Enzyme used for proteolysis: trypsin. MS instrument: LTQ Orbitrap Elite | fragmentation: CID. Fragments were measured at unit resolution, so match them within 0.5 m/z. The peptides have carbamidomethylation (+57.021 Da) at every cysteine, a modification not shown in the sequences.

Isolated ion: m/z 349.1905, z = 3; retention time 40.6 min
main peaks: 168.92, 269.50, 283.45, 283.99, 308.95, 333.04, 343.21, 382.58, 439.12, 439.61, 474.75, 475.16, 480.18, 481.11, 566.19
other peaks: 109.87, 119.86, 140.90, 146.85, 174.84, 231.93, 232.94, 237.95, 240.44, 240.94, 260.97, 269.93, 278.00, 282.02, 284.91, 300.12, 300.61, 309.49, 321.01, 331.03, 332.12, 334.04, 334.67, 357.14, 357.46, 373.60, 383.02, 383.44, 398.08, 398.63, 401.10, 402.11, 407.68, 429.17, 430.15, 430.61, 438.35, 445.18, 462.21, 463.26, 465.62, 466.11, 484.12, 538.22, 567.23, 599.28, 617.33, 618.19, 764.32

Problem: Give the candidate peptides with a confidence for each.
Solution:
#1 PAIFHFTGR - almost certain, 99%

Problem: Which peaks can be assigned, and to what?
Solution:
- immonium H, 109.87
- immonium F, 119.86
- a2, 140.90
- b2, 168.92
- y2, 231.93
- y4++, 240.44
- b3, 282.02
- b5++, 283.45
- y5++, 308.95
- y3, 333.04
- parent-H2O+++, 343.21
- b6++, 357.14
- y6++, 382.58
- b7++, 407.68
- b4, 429.17
- y7-NH3++ or y7-H2O++, 430.61
- y7++, 439.12
- y8-H2O++, 465.62
- y8++, 474.75
- y4, 480.18
- y4 13C, 481.11
- b5, 566.19
- b5 13C, 567.23
- y5, 617.33
- y5 13C, 618.19
- y6, 764.32

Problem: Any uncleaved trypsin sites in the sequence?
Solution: No site was missed.

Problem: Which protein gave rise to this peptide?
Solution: Galactosyltransferase (A4U53_02025, A0A179BRV5, Rhizobium leguminosarum), residues 225 to 233; it is shared, with other genes numbering 4.